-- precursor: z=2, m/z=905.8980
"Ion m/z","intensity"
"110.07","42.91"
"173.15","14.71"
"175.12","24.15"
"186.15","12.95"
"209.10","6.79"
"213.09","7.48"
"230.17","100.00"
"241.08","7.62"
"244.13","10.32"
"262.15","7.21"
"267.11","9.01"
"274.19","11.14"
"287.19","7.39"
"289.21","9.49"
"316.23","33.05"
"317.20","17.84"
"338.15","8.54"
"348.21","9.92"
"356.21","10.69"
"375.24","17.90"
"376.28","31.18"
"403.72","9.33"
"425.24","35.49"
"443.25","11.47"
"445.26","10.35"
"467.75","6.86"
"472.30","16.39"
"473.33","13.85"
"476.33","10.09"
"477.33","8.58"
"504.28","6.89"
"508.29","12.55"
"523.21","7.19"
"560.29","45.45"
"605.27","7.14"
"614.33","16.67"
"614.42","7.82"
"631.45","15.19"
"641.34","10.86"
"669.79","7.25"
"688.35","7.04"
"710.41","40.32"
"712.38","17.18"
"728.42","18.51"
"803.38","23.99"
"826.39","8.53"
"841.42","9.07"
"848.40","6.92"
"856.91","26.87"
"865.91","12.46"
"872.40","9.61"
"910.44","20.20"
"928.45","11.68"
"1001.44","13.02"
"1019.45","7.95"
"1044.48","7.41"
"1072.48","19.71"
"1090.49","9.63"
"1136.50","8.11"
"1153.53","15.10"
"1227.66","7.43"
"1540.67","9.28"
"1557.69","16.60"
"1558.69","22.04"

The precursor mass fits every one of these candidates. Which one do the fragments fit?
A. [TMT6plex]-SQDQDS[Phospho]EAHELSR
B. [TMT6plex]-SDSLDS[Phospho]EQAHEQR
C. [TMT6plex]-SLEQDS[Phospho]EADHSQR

A. Matched b and y ions by option: 12 for A, 2 for B and 2 for C.

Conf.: almost certain, 99%
Matched peaks:
110.07  imm H
175.12  y1
230.17  whole tag
262.15  y2
289.21  a1
317.20  b1
338.15  EAH internal
375.24  y3
445.26  b2
504.28  y4
560.29  b3
605.27  b9-H3PO4(2+)
641.34  y5
669.79  b10-H3PO4(2+)
688.35  b4
712.38  y6
803.38  b5
841.42  y7
856.91  p-H3PO4(2+)
872.40  b6-H3PO4
910.44  y8-H3PO4
1001.44  b7-H3PO4
1072.48  b8-H3PO4
1153.53  y10-H3PO4